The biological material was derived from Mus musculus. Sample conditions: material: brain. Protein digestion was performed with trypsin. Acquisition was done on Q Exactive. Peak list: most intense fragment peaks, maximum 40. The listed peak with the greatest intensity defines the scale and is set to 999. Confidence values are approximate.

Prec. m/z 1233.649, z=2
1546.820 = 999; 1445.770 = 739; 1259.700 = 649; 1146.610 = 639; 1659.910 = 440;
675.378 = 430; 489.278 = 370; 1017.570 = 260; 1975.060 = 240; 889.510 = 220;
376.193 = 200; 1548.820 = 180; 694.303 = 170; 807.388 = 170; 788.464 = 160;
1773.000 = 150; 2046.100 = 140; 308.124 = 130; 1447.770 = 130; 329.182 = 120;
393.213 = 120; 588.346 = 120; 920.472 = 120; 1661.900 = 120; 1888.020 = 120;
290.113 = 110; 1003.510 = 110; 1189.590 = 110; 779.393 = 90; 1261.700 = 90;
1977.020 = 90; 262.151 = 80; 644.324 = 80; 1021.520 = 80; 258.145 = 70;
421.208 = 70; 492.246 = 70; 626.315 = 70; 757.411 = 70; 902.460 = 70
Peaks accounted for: 258.145: internal SGL, 262.151: y2, 290.113: b3-H2O, 308.124: b3, 329.182: internal SGLA, 376.193: y3, 393.213: a4, 421.208: b4, 489.278: y4, 492.246: b5, 588.346: y5, 675.378: y6, 694.303: b7, 779.393: a8, 788.464: y7, 807.388: b8, 889.510: y8, 902.460: b9-H2O, 920.472: b9, 1003.510: b10-H2O, 1017.570: y9, 1021.520: b10, 1146.610: y10, 1189.590: b11-H2O, 1259.700: y11, 1445.770: y12, 1546.820: y13, 1659.910: y14, 1773.000: y15, 1888.020: y16, 1975.060: y17, 2046.100: y18
ID: YSGLASDLLTWIEQTISVLNSR - 99%
Calculated monoisotopic mass: 2465.2802 Da; Cleavages seen: 18 of 21; Protein match: Spectrin beta chain, erythrocytic (Sptb, P15508); Protein positions: 307-328; Precursor neutral mass: 2465.283 Da; Order taken from the database: Y1-G3, S21-R22